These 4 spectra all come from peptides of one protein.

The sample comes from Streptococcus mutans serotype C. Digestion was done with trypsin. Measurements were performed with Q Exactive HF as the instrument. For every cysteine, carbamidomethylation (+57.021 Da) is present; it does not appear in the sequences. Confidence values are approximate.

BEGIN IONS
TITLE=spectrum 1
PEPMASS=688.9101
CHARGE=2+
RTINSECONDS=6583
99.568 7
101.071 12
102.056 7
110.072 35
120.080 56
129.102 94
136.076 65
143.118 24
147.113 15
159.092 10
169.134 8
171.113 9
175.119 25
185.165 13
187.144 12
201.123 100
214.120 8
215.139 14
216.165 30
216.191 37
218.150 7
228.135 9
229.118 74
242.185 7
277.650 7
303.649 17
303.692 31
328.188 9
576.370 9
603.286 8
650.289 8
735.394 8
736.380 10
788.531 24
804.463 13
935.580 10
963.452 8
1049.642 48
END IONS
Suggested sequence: DLVNFVLTSLKK
Confidence: very high, 99%
Competing matches: none close
Assignments:
m/z 120.08: imm F
m/z 129.10: y1-H2O
m/z 147.11: y1
m/z 201.12: a2
m/z 229.12: b2
m/z 328.19: b3
m/z 576.37: y5
m/z 788.53: y7
m/z 935.58: y8
m/z 1049.64: y9

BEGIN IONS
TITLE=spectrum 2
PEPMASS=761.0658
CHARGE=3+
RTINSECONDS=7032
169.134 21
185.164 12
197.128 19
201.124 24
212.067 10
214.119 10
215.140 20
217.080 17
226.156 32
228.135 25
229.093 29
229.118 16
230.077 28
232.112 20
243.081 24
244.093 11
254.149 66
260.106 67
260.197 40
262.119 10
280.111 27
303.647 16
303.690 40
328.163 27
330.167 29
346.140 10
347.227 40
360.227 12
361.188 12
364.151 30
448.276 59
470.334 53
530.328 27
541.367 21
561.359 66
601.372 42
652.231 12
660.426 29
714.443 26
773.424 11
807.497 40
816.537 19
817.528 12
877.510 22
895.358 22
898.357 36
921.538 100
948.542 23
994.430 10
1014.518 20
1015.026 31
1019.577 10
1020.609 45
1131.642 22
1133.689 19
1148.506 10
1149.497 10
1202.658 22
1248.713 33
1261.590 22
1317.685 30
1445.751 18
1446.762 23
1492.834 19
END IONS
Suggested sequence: GPVMNYQDKDLVNFVLTSLK
Confidence: very high, 99%
Competing matches: none close
Assignments:
m/z 226.16: a3
m/z 254.15: b3
m/z 260.20: y2
m/z 347.23: y3
m/z 360.23: internal FVL
m/z 361.19: internal VNF
m/z 448.28: y4
m/z 561.36: y5
m/z 660.43: y6
m/z 807.50: y7
m/z 921.54: y8
m/z 1014.52: y17²⁺
m/z 1015.03: y17²⁺ isotope
m/z 1020.61: y9
m/z 1133.69: y10
m/z 1148.51: b10
m/z 1248.71: y11
m/z 1261.59: b11

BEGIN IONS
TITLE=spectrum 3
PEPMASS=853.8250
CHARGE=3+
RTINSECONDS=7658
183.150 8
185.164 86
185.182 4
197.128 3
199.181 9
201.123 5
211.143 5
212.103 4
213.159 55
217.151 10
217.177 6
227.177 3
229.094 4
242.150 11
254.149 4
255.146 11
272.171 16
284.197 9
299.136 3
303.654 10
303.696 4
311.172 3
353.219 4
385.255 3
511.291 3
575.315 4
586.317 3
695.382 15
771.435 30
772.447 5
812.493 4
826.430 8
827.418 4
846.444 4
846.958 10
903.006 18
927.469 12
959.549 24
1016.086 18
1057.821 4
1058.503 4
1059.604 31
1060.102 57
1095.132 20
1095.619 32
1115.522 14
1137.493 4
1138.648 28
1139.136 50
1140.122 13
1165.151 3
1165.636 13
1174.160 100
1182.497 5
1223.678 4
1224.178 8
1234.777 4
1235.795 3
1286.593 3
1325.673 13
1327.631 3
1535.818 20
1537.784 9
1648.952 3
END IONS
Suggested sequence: LVASASILIRPLPLGMTMFYIPR
Confidence: very high, 99%
Competing matches: none close
Assignments:
m/z 183.15: internal PL-CO
m/z 185.16: a2
m/z 199.18: internal IL-CO
m/z 201.12: internal SI
m/z 211.14: internal PL
m/z 213.16: b2
m/z 227.18: internal IL
m/z 255.15: y2-NH3
m/z 272.17: y2
m/z 284.20: b3
m/z 353.22: b4-H2O
m/z 385.26: y3
m/z 511.29: b6-H2O
m/z 695.38: y5
m/z 826.43: y6
m/z 846.44: y14²⁺
m/z 903.01: y15²⁺
m/z 927.47: y7
m/z 959.55: y16²⁺
m/z 1016.09: y17²⁺
m/z 1058.50: y8
m/z 1059.60: y18²⁺
m/z 1060.10: y18²⁺ isotope
m/z 1095.13: y19²⁺
m/z 1115.52: y9
m/z 1138.65: y20²⁺
m/z 1165.15: y21-H2O²⁺
m/z 1165.64: y21-NH3²⁺
m/z 1174.16: y21²⁺
m/z 1223.68: y22²⁺
m/z 1224.18: y22²⁺ isotope
m/z 1234.78: b12
m/z 1325.67: y11
m/z 1535.82: y13

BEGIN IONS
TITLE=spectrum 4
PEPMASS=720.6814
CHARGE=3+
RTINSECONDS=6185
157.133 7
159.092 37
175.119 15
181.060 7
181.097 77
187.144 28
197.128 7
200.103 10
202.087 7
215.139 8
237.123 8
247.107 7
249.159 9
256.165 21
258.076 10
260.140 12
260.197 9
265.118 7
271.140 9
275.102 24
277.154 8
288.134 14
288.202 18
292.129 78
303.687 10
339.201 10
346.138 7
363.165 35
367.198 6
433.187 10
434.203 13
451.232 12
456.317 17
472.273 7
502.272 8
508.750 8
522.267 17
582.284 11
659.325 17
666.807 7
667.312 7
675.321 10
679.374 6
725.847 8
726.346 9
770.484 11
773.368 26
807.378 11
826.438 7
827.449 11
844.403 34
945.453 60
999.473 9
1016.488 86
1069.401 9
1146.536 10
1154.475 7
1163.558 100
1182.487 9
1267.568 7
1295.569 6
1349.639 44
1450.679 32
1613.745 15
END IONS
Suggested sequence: YQAAIYTWFATANHAFER
Confidence: very high, 99%
Competing matches: none close
Assignments:
m/z 159.09: imm W
m/z 175.12: y1
m/z 200.10: internal QA
m/z 237.12: internal YT-CO
m/z 247.11: internal YT-H2O
m/z 249.16: internal IY-CO
m/z 256.17: internal AAI
m/z 260.14: internal TW-CO
m/z 265.12: internal YT
m/z 271.14: internal QAA
m/z 275.10: b2-NH3
m/z 277.15: internal IY
m/z 288.13: internal TW
m/z 292.13: b2
m/z 346.14: b3-NH3
m/z 363.17: b3
m/z 434.20: b4
m/z 451.23: y3
m/z 508.75: y9²⁺
m/z 522.27: y4
m/z 582.28: y10²⁺
m/z 659.33: y5
m/z 666.81: y11-NH3²⁺
m/z 667.31: y11-NH3²⁺ isotope
m/z 675.32: y11²⁺
m/z 725.85: y12²⁺
m/z 726.35: y12²⁺ isotope
m/z 773.37: y6
m/z 807.38: y13²⁺
m/z 844.40: y7
m/z 945.45: y8
m/z 999.47: y9-NH3
m/z 1016.49: y9
m/z 1146.54: y10-NH3
m/z 1163.56: y10
m/z 1349.64: y11
m/z 1450.68: y12
m/z 1613.75: y13

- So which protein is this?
  Aminoacyltransferase (IGS65_004440, A0AAX1K6G2).

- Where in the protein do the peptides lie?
  LVASASILIRPLPLGMTMFYIPR (51-73), GPVMNYQDKDLVNFVLTSLK (74-93), DLVNFVLTSLKK (83-94), YQAAIYTWFATANHAFER (326-343).

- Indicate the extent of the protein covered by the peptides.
  Covered: 62 of 404 residues = 15%.